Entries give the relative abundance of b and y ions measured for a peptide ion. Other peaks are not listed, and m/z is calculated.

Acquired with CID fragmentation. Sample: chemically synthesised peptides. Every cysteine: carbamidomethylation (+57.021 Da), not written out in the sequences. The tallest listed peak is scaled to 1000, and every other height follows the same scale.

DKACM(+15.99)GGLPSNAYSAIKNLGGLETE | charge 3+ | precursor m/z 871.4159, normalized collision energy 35
peak 249.108 49 y2
peak 315.166 11 b3
peak 340.131 8 b6^2
peak 368.641 10 b7^2
peak 378.151 123 y3
peak 425.183 13 b8^2
peak 475.197 13 b4
peak 491.235 45 y4
peak 517.226 12 b10^2
peak 537.295 9 y10^2
peak 548.256 120 y5
peak 574.247 34 b11^2
peak 605.278 223 y6
peak 609.766 102 b12^2
peak 616.330 14 y12^2
peak 622.232 20 b5
peak 679.254 18 b6
peak 718.362 95 y7
peak 733.380 44 y14^2
peak 734.813 103 b14^2
peak 736.275 86 b7
peak 770.332 243 b15^2
peak 790.402 34 y15^2
peak 826.874 182 b16^2
peak 832.405 215 y8
peak 833.918 382 y16^2
peak 849.359 274 b8
peak 882.444 47 y17^2
peak 890.921 65 b17^2
peak 946.412 26 b9
peak 947.943 196 b18^2
peak 960.500 297 y9
peak 967.497 46 y19^2
peak 996.008 49 y20^2
peak 1032.996 1000 b20^2
peak 1033.444 1000 b10
peak 1061.506 399 b21^2
peak 1069.525 51 y21^2
peak 1073.584 149 y10
peak 1144.621 95 y11
peak 1147.487 77 b11
peak 1149.541 26 y22^2
peak 1218.524 41 b12
peak 1231.653 47 y12
peak 1233.094 91 b24^2
peak 1381.588 30 b13
peak 1394.716 20 y13
peak 1465.753 10 y14
peak 1468.620 12 b14
peak 1539.657 22 b15
peak 1652.741 28 b16
peak 1666.828 4 y16

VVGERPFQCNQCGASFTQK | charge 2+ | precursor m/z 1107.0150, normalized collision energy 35
peak 376.219 135 y3
peak 385.208 21 b4
peak 513.737 126 y9^2
peak 523.287 373 y4
peak 537.263 71 b9^2
peak 541.309 497 b5
peak 594.285 40 b10^2
peak 610.320 596 y5
peak 638.362 69 b6
peak 658.314 27 b11^2
peak 681.357 204 y6
peak 714.803 14 y12^2
peak 738.330 510 b12^2
peak 738.378 510 y7
peak 766.840 67 b13^2
peak 785.430 347 b7
peak 788.338 46 y13^2
peak 802.359 242 b14^2
peak 836.864 68 y14^2
peak 845.875 262 b15^2
peak 898.409 448 y8
peak 913.489 653 b8
peak 914.914 858 y15^2
peak 919.409 64 b16^2
peak 969.933 103 b17^2
peak 979.436 151 y16^2
peak 1007.947 913 y17^2
peak 1026.467 209 y9
peak 1033.962 116 b18^2
peak 1057.481 190 y18^2
peak 1073.520 363 b9
peak 1140.510 114 y10
peak 1187.563 520 b10
peak 1300.541 278 y11
peak 1315.621 765 b11
peak 1428.599 94 y12
peak 1475.652 503 b12
peak 1532.673 293 b13
peak 1575.668 375 y13
peak 1603.710 1000 b14
peak 1672.721 628 y14
peak 1690.742 534 b15
peak 1837.811 641 b16
peak 1938.859 277 b17

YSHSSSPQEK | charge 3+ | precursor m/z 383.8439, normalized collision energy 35
peak 147.113 156 y1
peak 194.584 31 b3^2
peak 238.100 48 b4^2
peak 251.103 790 b2
peak 251.137 790 y4^2
peak 276.155 147 y2
peak 281.616 164 b5^2
peak 294.653 166 y5^2
peak 325.132 259 b6^2
peak 338.169 259 y6^2
peak 373.659 141 b7^2
peak 388.162 52 b3
peak 437.688 181 b8^2
peak 450.215 169 y8^2
peak 493.731 702 y9^2
peak 501.267 1000 y4
peak 502.209 454 b9^2
peak 562.226 83 b5
peak 588.299 106 y5
peak 649.258 104 b6
peak 675.331 21 y6
peak 746.310 3 b7
peak 762.363 10 y7

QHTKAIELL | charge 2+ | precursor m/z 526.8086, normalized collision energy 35
peak 245.186 367 y2
peak 248.137 61 b4^2
peak 266.125 77 b2
peak 340.198 26 b6^2
peak 367.172 39 b3
peak 374.229 382 y3
peak 394.250 7 y7^2
peak 404.719 58 b7^2
peak 461.261 1000 b8^2
peak 462.779 100 y8^2
peak 487.313 91 y4
peak 495.267 144 b4
peak 558.350 50 y5
peak 566.305 15 b5
peak 679.389 159 b6
peak 686.445 88 y6
peak 787.492 323 y7
peak 808.431 155 b7
peak 921.515 81 b8
peak 924.551 8 y8

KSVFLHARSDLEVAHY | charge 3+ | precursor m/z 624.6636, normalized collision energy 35
peak 182.081 52 y1
peak 216.134 17 b2
peak 245.126 2 y4^2
peak 288.181 4 b5^2
peak 315.203 27 b3
peak 319.140 95 y2
peak 366.190 14 y6^2
peak 390.177 43 y3
peak 392.229 14 b7^2
peak 462.271 29 b4
peak 467.219 35 y8^2
peak 470.280 40 b8^2
peak 489.246 85 y4
peak 545.270 43 y9^2
peak 571.309 180 b10^2
peak 575.355 75 b5
peak 580.788 71 y10^2
peak 618.288 226 y5
peak 649.318 114 y11^2
peak 692.373 119 b12^2
peak 705.860 105 y12^2
peak 712.414 40 b6
peak 731.372 105 y6
peak 741.907 93 b13^2
peak 777.425 577 b14^2
peak 779.394 248 y13^2
peak 783.451 20 b7
peak 828.928 331 y14^2
peak 845.955 285 b15^2
peak 846.399 153 y7
peak 872.444 1000 y15^2
peak 933.431 18 y8
peak 939.552 73 b8
peak 1026.584 1 b9
peak 1089.532 4 y9
peak 1160.569 1 y10
peak 1297.628 3 y11
peak 1553.844 1 b14

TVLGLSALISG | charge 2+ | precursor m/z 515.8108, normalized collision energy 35
peak 163.071 97 y2
peak 201.123 42 b2
peak 276.155 77 y3
peak 314.207 41 b3
peak 371.229 51 b4
peak 389.239 113 y4
peak 460.277 126 y5
peak 484.313 1000 b5
peak 547.309 780 y6
peak 571.345 41 b6
peak 642.382 80 b7
peak 660.393 16 y7
peak 717.414 43 y8
peak 755.466 148 b8
peak 830.498 48 y9
peak 868.550 519 b9
peak 955.582 7 b10

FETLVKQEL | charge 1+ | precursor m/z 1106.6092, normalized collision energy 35
peak 378.166 68 b3
peak 389.203 17 y3
peak 491.250 86 b4
peak 517.298 507 y4
peak 590.318 349 b5
peak 616.366 165 y5
peak 718.413 105 b6
peak 729.451 76 y6
peak 830.498 208 y7
peak 846.472 896 b7
peak 959.541 15 y8
peak 975.515 1000 b8

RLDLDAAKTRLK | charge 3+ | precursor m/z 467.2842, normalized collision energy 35
peak 147.113 11 y1
peak 259.176 31 y4^2
peak 260.197 12 y2
peak 270.192 14 b2
peak 307.169 11 b5^2
peak 323.224 132 y5^2
peak 342.687 14 b6^2
peak 358.742 106 y6^2
peak 378.206 5 b7^2
peak 385.219 410 b3
peak 394.261 1000 y7^2
peak 416.298 38 y3
peak 442.253 17 b8^2
peak 451.775 29 y8^2
peak 492.777 15 b9^2
peak 498.303 39 b4
peak 508.317 289 y9^2
peak 517.346 431 y4
peak 565.830 23 y10^2
peak 570.828 55 b10^2
peak 613.330 931 b5
peak 622.372 29 y11^2
peak 627.370 61 b11^2
peak 645.441 172 y5
peak 684.367 176 b6
peak 716.478 55 y6
peak 755.405 204 b7
peak 787.515 11 y7
peak 883.500 5 b8
peak 1015.626 1 y9

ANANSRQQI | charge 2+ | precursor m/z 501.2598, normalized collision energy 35
peak 186.087 182 b2
peak 257.124 122 b3
peak 260.160 63 y2
peak 307.654 10 b6^2
peak 371.167 208 b4
peak 371.683 208 b7^2
peak 388.219 103 y3
peak 408.720 133 y7^2
peak 435.712 1000 b8^2
peak 458.199 80 b5
peak 465.741 143 y8^2
peak 544.320 80 y4
peak 614.300 199 b6
peak 631.352 212 y5
peak 742.359 188 b7
peak 745.395 316 y6
peak 816.432 261 y7
peak 870.418 36 b8

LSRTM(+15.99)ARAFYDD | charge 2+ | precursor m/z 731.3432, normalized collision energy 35
peak 249.072 8 y2
peak 357.224 37 b3
peak 412.135 25 y3
peak 416.727 24 b7^2
peak 429.193 12 y7^2
peak 452.245 19 b8^2
peak 458.272 10 b4
peak 502.711 7 y8^2
peak 525.779 18 b9^2
peak 553.235 11 y9^2
peak 559.203 24 y4
peak 605.308 27 b5
peak 607.311 35 b10^2
peak 630.241 14 y5
peak 631.285 32 y10^2
peak 664.824 1000 b11^2
peak 674.801 112 y11^2
peak 676.345 13 b6
peak 786.342 22 y6
peak 832.446 20 b7
peak 857.379 24 y7
peak 903.483 17 b8
peak 1004.414 14 y8
peak 1050.551 1 b9
peak 1105.462 35 y9
peak 1213.615 1 b10

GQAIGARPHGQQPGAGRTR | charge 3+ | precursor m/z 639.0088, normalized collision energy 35
peak 186.087 70 b2
peak 245.148 3 y4^2
peak 257.124 252 b3
peak 276.167 30 y2
peak 280.667 2 y5^2
peak 309.178 4 y6^2
peak 327.688 6 b7^2
peak 357.704 249 y7^2
peak 370.208 41 b4
peak 421.733 22 y8^2
peak 427.230 12 b5
peak 432.268 2 y3
peak 444.744 69 b9^2
peak 473.254 65 b10^2
peak 489.289 58 y4
peak 498.267 13 b6
peak 514.273 190 y10^2
peak 537.284 190 b11^2
peak 560.326 47 y5
peak 582.803 57 y11^2
peak 601.313 676 b12^2
peak 617.348 138 y6
peak 631.329 369 y12^2
peak 649.839 24 b13^2
peak 654.368 236 b7
peak 709.380 81 y13^2
peak 714.401 697 y7
peak 744.898 87 y14^2
peak 773.409 1000 y15^2
peak 829.951 370 y16^2
peak 842.459 66 y8
peak 865.469 669 y17^2
peak 870.954 107 b18^2
peak 888.480 153 b9
peak 929.499 10 y18^2
peak 945.501 71 b10
peak 970.518 10 y9
peak 1027.539 30 y10
peak 1073.560 67 b11
peak 1201.619 98 b12
peak 1261.651 11 y12
peak 1298.671 4 b13
peak 1355.693 2 b14